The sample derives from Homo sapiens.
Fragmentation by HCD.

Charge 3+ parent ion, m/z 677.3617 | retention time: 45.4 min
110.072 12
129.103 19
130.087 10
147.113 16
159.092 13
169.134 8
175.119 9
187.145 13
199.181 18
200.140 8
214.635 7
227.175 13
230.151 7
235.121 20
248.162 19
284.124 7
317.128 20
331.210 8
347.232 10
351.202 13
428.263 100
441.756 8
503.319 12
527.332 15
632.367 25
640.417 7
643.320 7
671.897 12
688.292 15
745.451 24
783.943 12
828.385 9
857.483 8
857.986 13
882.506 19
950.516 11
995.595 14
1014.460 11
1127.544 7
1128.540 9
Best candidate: MGQFSHPHILHLEGVVTK - near certain
Modifications: none
Error: +3.2 ppm
Explained intensity: 57%
Organism: Homo sapiens
Observed mass: 2029.063 Da
Stretches of unproven order: M1-Q3, S5-H6, P7-I9, G14-V15
Peak assignments:
* 110.07 = immonium H
* 129.10 = y1-H2O+
* 130.09 = y1-NH3+
* 147.11 = y1+
* 199.18 = int(IL-CO)
* 227.18 = int(IL)
* 230.15 = y2-H2O+
* 235.12 = int(HP)
* 248.16 = y2+
* 317.13 = b3+
* 347.23 = y3+
* 441.76 = y8++
* 503.32 = y5+
* 632.37 = y6+
* 643.32 = b11++
* 671.90 = y12++
* 688.29 = b6+
* 745.45 = y7+
* 783.94 = y14++
* 857.48 = y15++
* 857.99 = y15++ isotope
* 882.51 = y8+
* 995.60 = y9+